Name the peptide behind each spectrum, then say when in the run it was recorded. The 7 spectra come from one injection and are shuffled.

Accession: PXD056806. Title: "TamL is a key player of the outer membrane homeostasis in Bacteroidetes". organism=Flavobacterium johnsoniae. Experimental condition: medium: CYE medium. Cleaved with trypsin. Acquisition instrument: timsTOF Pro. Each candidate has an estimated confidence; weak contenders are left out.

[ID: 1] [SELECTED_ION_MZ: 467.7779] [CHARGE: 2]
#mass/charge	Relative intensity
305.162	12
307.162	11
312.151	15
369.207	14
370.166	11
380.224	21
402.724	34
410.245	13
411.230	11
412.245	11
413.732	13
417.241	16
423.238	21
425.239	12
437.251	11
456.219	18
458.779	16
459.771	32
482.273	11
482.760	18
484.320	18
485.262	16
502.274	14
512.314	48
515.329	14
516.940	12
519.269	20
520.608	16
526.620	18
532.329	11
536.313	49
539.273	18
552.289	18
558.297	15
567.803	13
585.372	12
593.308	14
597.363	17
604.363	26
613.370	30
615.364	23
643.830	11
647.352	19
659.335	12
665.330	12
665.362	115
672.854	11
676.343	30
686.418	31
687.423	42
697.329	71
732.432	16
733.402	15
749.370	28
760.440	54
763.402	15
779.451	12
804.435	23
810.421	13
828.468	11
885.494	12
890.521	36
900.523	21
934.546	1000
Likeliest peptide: LREITFR (firm, 99%)
Fragment ions: 934.546 is p; 665.362 is y5; 760.440 is b6; 536.313 is y4; 512.314 is b4; 402.724 is y6-NH3(2+); 613.370 is b5; 804.435 is y6-NH3; 423.238 is y3; 647.352 is y5-H2O; 484.320 is a4; 458.779 is p-H2O(2+); 305.162 is y2-NH3; 585.372 is a5; 411.230 is y6(2+)
tR = 30.1 min

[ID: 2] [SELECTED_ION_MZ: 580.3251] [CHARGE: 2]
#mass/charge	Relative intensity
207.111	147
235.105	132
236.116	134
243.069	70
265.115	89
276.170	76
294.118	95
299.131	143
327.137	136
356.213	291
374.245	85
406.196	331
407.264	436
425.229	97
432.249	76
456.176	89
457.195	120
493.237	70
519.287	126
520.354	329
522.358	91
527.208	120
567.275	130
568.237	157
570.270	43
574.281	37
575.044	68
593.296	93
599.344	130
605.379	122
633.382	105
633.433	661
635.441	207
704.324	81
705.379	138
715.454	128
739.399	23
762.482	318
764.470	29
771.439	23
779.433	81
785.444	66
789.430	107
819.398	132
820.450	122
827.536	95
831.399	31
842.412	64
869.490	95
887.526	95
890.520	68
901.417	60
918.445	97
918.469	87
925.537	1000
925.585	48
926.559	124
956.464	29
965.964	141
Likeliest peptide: AYYEILLFK (firm, 99%)
Fragment ions: 925.537 is y7; 633.433 is y5; 407.264 is y3; 406.196 is YEI internal; 520.354 is y4; 762.482 is y6; 207.111 is a2; 235.105 is b2; 527.208 is b4; 456.176 is YYE internal; 374.245 is LLF internal; 276.170 is y2-H2O
tR = 76.1 min

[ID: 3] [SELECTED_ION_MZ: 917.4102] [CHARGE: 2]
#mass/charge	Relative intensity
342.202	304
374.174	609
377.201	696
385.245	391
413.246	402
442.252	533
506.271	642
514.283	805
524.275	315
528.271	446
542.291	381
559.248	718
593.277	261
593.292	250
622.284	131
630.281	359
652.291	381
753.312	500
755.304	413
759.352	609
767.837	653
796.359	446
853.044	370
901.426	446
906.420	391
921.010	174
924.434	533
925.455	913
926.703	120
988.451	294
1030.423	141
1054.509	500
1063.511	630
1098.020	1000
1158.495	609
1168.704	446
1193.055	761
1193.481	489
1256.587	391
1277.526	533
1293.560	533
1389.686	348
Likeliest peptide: DLALEVYNYC(cam)SEETK (firm, 99%)
Fragment ions: 377.201 is y3; 767.837 is y12(2+); 1063.511 is b9-H2O; 753.312 is y6; 1193.481 is y9; 901.426 is b8-NH3; 413.246 is b4; 385.245 is a4; 542.291 is b5; 524.275 is b5-H2O; 342.202 is LEV internal; 593.277 is y5; 1030.423 is y8
tR = 65.2 min

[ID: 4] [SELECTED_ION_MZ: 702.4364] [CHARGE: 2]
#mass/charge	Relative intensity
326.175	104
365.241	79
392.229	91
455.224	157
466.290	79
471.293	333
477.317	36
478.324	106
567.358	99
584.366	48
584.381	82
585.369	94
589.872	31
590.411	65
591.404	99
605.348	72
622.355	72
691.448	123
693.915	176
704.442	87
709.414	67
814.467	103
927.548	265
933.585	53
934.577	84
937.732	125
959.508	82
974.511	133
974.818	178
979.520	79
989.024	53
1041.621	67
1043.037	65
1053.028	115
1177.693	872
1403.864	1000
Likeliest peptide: LLHIITELPNIK (firm, 99%)
Fragment ions: 1403.864 is p; 1177.693 is y10; 471.293 is y4; 927.548 is y8; 693.915 is p-NH3(2+); 691.448 is b6; 814.467 is y7; 567.358 is y5-NH3; 584.381 is y5; 590.411 is b5; 933.585 is b8; 477.317 is b4
tR = 71.8 min

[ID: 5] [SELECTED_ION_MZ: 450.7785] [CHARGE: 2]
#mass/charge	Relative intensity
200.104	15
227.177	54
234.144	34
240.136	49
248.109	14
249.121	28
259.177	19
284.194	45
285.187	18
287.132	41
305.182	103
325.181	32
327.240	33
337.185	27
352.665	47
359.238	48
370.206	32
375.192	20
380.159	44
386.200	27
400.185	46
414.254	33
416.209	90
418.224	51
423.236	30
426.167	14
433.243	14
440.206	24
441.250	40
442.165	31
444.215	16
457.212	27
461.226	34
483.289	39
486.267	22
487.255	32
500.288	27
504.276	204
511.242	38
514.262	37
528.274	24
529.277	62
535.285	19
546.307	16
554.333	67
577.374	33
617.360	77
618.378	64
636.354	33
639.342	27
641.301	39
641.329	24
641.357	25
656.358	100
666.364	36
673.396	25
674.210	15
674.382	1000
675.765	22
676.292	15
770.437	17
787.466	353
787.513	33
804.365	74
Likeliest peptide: LLGLAQASK (firm, 99%)
Fragment ions: 674.382 is y7; 787.466 is y8; 504.276 is y5; 305.182 is y3; 416.209 is y4-NH3; 617.360 is y6; 227.177 is b2; 284.194 is b3; 287.132 is QAS internal; 234.144 is y2; 487.255 is y5-NH3; 370.206 is GLAQ internal; 486.267 is y5-H2O; 770.437 is y8-NH3; 200.104 is AQ internal; 433.243 is y4
tR = 39.4 min

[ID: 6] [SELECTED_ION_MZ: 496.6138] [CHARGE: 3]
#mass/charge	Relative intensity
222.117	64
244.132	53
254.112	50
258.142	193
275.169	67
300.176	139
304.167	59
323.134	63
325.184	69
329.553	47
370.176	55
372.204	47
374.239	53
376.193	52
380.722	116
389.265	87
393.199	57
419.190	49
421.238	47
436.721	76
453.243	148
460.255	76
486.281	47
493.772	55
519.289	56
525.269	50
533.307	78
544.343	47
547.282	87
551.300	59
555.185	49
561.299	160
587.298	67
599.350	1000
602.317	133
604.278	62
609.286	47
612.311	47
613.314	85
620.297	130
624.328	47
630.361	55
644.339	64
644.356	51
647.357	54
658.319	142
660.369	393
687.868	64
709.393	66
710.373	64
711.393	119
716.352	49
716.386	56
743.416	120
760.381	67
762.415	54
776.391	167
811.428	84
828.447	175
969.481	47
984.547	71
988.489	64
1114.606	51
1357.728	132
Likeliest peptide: IDKFGVTQPNIQK (firm, 99%)
Fragment ions: 599.350 is y5; 660.369 is b6; 258.142 is y2-NH3; 828.447 is y7; 561.299 is b5; 453.243 is QPNI internal; 300.176 is y5(2+); 1357.728 is y12-NH3; 743.416 is b7-H2O; 811.428 is y7-NH3; 533.307 is a5; 436.721 is b8-NH3(2+); 984.547 is y9; 325.184 is PNI internal; 275.169 is y2; 687.868 is y12(2+); 710.373 is y6-NH3; 304.167 is FGV internal; 493.772 is b9(2+); 630.361 is y11(2+); 244.132 is b4-NH3(2+); 1114.606 is y10-NH3; 486.281 is b4-H2O; 969.481 is b9-NH3; 372.204 is b7-H2O(2+)
tR = 36.7 min

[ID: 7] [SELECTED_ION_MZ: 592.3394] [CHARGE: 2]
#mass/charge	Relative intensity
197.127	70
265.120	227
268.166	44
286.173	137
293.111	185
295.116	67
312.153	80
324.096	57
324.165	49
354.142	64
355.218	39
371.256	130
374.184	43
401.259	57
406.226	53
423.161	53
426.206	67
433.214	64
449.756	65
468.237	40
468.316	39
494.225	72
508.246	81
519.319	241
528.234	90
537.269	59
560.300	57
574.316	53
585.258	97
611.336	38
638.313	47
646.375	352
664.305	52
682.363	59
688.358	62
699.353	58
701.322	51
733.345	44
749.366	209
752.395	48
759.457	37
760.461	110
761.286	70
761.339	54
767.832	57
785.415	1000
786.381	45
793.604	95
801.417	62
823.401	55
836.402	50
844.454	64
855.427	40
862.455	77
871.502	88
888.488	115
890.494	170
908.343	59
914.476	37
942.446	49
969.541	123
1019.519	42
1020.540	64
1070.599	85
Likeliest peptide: ITAIPQEIGNK (firm, 99%)
Fragment ions: 785.415 is y7; 286.173 is b3; 969.541 is y9; 1070.599 is y10; 197.127 is b2-H2O; 449.756 is y8(2+); 1020.540 is b10-NH3; 688.358 is y6; 560.300 is y5; 268.166 is b3-H2O
tR = 40.6 min